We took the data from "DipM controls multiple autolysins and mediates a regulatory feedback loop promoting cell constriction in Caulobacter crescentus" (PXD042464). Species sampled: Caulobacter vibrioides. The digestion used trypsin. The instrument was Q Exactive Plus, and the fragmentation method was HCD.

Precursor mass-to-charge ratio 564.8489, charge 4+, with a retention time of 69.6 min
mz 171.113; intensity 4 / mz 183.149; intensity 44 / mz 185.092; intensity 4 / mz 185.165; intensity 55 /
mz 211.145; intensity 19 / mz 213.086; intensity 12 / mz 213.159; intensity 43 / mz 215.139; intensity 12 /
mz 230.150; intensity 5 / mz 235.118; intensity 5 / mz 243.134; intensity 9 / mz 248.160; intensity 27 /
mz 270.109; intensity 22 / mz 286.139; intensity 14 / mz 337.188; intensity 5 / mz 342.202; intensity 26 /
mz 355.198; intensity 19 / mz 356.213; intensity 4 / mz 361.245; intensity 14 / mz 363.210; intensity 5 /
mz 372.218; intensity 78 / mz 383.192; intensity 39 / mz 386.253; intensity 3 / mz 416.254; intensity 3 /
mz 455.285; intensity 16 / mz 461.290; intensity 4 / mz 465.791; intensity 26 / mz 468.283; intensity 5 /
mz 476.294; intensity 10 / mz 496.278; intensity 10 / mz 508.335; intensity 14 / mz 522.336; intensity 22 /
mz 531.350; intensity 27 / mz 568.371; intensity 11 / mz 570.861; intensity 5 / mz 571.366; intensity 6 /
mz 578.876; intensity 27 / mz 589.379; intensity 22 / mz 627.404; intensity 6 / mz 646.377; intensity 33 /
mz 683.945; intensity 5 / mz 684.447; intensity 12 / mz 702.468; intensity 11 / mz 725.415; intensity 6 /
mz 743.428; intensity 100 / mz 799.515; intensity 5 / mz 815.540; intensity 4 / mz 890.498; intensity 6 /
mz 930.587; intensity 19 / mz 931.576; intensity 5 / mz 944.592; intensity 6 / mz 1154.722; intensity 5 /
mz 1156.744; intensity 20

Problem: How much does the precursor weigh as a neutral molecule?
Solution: Mass (neutral) 2255.366 Da, computed as (m/z − 1.00728) × 4.

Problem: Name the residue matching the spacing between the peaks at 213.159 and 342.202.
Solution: The distance between the peaks is 129.043, which fits the residue mass of glutamate (E), 129.043.

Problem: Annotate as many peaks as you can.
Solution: y2 +TK 248.16, y3 +I 361.25, y5 +GL 531.35, y6 +D 646.38, y7 +P 743.43, y7++ 372.22, y8 +F 890.50, b2 +VL 213.16, b3 +E 342.20, b4 +L 455.29, b5 +I 568.37, b8++ +KPH 465.79, b9++ +I 522.34, b10 +L 1156.74, b10++ 578.88, b10+++ 386.25, b11++ +P 627.40, b12++ +I 683.95, y2-H2O 230.15, y7-H2O 725.42, y7-H2O++ 363.21, a2 185.17, internal GL 171.11, internal LP-CO 183.15, internal PD-CO 185.09, internal LP 211.15, internal PD 213.09, internal IT 215.14, internal PH 235.12, internal LE 243.13, internal PDG 270.11, internal DGL 286.14, internal PDGL 383.19, internal PHIL 461.29, internal IKPH 476.29, internal PDGLI 496.28

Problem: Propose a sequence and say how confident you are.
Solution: VLELIKPHILPIFPDGLITK (near certain)

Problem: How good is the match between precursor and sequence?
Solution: The calculated m/z equals 564.8487; accordingly, the error equals +0.3 ppm.

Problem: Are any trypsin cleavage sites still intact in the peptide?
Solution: Count: 0.